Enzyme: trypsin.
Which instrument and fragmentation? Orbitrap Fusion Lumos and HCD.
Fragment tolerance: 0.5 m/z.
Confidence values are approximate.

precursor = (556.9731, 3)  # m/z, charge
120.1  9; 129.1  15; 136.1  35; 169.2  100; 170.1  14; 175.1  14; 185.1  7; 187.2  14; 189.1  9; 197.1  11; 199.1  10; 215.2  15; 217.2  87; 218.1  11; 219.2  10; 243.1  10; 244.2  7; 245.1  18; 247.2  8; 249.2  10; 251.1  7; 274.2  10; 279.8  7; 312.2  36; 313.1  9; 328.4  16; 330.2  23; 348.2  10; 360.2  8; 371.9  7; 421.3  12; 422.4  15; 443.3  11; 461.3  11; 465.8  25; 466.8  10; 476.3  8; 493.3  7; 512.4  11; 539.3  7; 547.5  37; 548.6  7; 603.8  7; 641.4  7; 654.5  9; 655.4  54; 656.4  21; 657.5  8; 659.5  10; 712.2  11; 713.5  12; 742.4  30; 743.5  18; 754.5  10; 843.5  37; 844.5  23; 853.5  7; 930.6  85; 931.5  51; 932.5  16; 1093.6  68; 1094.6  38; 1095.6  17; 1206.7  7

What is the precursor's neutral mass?
Using (m/z − 1.00728) × 3, the mass is 1667.897 Da.

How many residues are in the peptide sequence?
Length: 14 residues.

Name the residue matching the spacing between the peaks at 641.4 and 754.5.
Here the gap is 113.1, a match for leucine or isoleucine (L/I) with its residue mass of 113.1.

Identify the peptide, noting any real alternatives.
KDPVVNYVLEHSLR (98%)

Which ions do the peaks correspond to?
Imm-Y	136.1
y1	175.1
y4	512.4
b5	539.3
y5	641.4
y12^2	713.5
y6	754.5
y7	853.5

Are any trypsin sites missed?
1; cleavage was missed after K1.

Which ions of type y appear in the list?
y1, y4, y5, y6, y7 and y12.

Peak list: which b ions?
b5.

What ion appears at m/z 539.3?
Peak m/z 539.3 -> b5: the first 5 residues (KDPVV), charge 1+.